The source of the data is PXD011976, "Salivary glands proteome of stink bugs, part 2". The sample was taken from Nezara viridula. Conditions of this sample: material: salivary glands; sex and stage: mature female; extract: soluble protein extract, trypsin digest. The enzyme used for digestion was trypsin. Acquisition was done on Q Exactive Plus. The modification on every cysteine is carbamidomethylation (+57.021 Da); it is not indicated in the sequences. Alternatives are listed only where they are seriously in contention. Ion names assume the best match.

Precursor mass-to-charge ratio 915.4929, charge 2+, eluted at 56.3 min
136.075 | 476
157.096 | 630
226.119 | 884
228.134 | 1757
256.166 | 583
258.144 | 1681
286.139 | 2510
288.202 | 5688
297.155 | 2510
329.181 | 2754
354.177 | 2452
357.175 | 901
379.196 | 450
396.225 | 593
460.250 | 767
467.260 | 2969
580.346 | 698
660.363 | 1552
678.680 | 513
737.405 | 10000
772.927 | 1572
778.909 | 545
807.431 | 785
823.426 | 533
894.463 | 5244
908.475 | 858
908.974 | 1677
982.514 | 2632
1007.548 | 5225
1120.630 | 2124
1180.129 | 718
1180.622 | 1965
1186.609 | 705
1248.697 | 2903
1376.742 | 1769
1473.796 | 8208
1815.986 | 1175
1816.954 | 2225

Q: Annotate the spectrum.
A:
y14²⁺: 737.405
y14: 1473.796
y2: 288.202
y8: 894.463
y9: 1007.548
PGAQI internal: 467.260
y11: 1248.697
a4: 329.181
b3: 286.139
APGA internal: 297.155
PGAQ internal: 354.177
y10: 1120.630
y13: 1376.742
a3: 258.144
y15²⁺: 772.927
y6: 660.363
b4: 357.175
APG internal: 226.119
y7: 807.431
y4: 460.250
PGAQII internal: 580.346
b9: 823.426

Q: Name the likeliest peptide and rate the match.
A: N(+0.98)GIAPGAQIISFSIGDIR
Confidence: 95%
Alternatives: nothing close

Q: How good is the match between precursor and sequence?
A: The calculated m/z comes out at 915.4914, for an error of +1.6 ppm.

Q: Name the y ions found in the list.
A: y2, y4, y6, y7, y8, y9, y10, y11, y13, y14 and y15.